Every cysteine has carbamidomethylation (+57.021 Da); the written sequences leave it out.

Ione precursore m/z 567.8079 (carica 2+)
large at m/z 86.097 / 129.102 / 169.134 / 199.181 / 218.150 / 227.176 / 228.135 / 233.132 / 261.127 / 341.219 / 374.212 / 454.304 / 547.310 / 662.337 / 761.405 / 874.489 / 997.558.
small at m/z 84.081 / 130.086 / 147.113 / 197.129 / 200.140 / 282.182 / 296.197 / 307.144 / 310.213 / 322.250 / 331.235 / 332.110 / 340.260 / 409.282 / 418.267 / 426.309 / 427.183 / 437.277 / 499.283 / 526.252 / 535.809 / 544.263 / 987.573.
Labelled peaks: 84.081 is imm K-NH3, 86.097 is imm L/I, 129.102 is y1-H2O, 130.086 is y1-NH3, 147.113 is y1, 197.129 is b2-CH4SO, 199.181 is LI-CO internal, 200.140 is y2-H2O, 218.150 is y2, 227.176 is LI internal, 233.132 is a2, 261.127 is b2, 310.213 is b3-CH4SO, 331.235 is y3, 332.110 is DES internal, 374.212 is b3, 409.282 is b4-CH4SO, 418.267 is y4, 535.809 is precursor-CH4SO²⁺, 547.310 is y5, 662.337 is y6, 761.405 is y7, 874.489 is y8, 987.573 is y9
Candidate: M[+15.9949]LIVDESLAK
Conf.: 0.99
Modifications: oxidation on M1 | Monoisotopic mass: 1133.6002 Da | Precursor neutral mass: 1133.601 Da | Residues whose order the peaks leave open: none

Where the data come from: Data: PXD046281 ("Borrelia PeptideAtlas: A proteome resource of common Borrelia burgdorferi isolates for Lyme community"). Taxon: Borreliella burgdorferi. Recorded for this sample: run type: fraction series; strain: B31-5A4; extract: total proteome, high pH reversed-phase fractionation; fraction: fraction 13.